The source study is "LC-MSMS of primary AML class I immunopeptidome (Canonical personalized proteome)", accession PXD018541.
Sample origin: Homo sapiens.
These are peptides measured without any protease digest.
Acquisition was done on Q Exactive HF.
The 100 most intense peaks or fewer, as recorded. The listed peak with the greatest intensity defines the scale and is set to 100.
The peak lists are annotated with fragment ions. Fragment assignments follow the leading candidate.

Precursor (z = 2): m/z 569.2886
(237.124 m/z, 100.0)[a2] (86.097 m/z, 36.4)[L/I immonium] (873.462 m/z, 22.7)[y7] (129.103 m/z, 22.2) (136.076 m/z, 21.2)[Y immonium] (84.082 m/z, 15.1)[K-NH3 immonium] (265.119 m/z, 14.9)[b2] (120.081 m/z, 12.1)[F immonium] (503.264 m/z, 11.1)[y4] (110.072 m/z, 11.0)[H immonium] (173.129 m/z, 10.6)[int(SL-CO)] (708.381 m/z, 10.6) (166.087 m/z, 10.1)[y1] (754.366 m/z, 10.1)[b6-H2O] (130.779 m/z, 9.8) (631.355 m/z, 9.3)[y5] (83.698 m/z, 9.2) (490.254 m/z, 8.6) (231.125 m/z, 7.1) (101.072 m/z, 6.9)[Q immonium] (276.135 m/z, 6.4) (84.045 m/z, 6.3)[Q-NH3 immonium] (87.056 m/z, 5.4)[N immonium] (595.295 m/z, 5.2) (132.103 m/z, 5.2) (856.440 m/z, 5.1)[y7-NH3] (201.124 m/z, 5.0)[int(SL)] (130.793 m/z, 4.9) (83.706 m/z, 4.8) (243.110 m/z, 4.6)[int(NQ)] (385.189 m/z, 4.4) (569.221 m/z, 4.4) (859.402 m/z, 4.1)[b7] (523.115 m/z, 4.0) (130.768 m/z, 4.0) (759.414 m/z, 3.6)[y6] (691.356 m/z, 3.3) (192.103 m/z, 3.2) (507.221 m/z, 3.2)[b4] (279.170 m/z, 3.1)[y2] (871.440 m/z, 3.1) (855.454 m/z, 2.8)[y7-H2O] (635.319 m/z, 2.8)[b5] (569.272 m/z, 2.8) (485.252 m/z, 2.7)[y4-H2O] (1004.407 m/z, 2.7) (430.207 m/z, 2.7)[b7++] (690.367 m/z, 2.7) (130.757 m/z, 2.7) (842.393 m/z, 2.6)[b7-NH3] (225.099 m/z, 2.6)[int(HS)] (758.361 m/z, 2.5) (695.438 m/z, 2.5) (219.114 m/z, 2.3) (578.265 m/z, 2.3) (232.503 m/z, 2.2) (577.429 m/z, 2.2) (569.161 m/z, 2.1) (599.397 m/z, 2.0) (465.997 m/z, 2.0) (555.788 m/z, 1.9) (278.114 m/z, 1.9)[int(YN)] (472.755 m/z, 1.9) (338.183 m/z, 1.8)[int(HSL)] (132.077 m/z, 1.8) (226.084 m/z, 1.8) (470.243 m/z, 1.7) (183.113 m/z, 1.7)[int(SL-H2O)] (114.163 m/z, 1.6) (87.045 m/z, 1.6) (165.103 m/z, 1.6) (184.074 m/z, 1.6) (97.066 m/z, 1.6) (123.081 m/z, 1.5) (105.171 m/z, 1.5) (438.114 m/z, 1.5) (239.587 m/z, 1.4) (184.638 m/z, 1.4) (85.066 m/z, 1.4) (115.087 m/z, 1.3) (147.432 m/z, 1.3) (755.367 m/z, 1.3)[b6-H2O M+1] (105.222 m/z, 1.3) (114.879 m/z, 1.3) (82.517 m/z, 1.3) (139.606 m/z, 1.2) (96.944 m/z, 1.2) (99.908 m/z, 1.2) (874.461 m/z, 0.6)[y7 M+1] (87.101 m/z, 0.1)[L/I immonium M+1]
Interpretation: TYNQKHSLF
Probability: 99%
PTMs: none
Chemical formula: C52H76N14O15
Cleavages seen: 6 of 8
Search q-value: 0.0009
Source protein: Mid1-interacting protein 1 (MID1IP1, Q9NPA3)
Residues: 7-15
Taxon: Homo sapiens
Neutral mass: 1136.563 Da
Residues the ladder does not order: T1-Y2, H6-S7